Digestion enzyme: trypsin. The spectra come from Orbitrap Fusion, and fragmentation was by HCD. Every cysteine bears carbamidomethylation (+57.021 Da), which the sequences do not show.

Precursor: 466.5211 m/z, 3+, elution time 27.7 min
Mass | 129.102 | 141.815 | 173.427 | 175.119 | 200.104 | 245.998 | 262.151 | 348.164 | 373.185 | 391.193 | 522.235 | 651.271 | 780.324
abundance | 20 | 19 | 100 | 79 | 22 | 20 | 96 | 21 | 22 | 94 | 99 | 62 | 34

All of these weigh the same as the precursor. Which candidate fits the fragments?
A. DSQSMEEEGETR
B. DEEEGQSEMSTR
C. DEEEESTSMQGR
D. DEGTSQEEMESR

D, sequence DEGTSQEEMESR. For the b and y ions, the match counts are 1 for A, 1 for B, 1 for C and 6 for D.

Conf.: very high
Ion assignments: 175.119: y1+, 262.151: y2+, 373.185: y3-H2O+, 391.193: y3+, 522.235: y4+, 651.271: y5+, 780.324: y6+